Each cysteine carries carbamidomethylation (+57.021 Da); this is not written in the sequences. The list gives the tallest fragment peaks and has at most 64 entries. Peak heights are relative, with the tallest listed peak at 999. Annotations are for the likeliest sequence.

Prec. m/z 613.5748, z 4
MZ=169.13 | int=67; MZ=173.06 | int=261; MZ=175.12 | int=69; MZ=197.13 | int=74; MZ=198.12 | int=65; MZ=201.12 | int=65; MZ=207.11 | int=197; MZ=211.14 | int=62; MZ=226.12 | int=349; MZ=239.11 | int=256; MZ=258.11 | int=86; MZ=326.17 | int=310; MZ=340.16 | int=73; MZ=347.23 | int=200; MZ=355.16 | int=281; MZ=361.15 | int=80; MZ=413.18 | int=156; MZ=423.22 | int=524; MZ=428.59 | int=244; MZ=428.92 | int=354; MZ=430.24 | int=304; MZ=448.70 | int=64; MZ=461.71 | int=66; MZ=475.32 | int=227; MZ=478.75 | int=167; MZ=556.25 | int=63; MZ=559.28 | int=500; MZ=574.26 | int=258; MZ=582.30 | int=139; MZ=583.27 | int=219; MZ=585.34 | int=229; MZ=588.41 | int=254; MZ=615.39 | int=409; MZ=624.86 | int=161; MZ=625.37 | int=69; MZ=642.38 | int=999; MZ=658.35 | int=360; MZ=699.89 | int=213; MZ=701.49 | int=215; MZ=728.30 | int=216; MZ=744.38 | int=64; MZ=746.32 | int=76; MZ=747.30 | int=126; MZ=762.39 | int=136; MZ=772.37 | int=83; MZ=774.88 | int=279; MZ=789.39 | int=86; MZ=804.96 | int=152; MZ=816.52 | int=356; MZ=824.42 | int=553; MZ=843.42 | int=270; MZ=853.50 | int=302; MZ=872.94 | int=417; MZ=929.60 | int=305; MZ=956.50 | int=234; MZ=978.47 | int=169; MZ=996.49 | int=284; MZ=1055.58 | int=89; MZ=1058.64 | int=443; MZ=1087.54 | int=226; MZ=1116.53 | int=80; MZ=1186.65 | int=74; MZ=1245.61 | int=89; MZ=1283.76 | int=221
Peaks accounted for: 347.23 = y3; 475.32 = y4; 588.41 = y5; 701.49 = y6; 816.52 = y7; 929.60 = y8; 1058.64 = y9; 1283.76 = y11; 642.38 = y11++; 428.59 = y11+++; 699.89 = y12++; 804.96 = y14++; 853.50 = y15++; 173.06 = b2; 746.32 = b7; 585.34 = y10-NH3++; 728.30 = b7-H2O; 413.18 = b8-H2O++; 461.71 = b9-H2O++; 326.17 = int(PLD); 340.16 = int(THT); 355.16 = int(PQE); 423.22 = int(PPLD); 583.27 = int(PQELD); 428.92 = y11+++ M+1
Candidate: GDSFTHTPPLDPQELDILKTVK - 99%
Modified residues: none; Precursor error: +0.3 ppm; Explained intensity: 49%; Backbone bonds with an ion: 12 of 21; Source protein: Epidermal growth factor receptor (EGFR, P00533); Taxon: Homo sapiens; Measured neutral mass: 2450.270 Da; Order taken from the database: G1-D2, S3-T7, P9-L10, P12-Q13, T20-K22

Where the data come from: The sample was taken from Homo sapiens. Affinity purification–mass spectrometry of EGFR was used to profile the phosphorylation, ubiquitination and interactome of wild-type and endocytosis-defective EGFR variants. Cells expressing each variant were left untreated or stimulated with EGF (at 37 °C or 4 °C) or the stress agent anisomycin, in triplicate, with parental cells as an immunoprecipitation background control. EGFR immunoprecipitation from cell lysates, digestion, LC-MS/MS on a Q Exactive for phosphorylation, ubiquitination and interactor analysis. Experimental condition: material: cells; genotype: wild type EGFR; treatment: EGF; extract: EGFR immunoprecipitate; method: AP-MS, Q Exactive. Protease for the digest: trypsin. Fragmentation was carried out by HCD.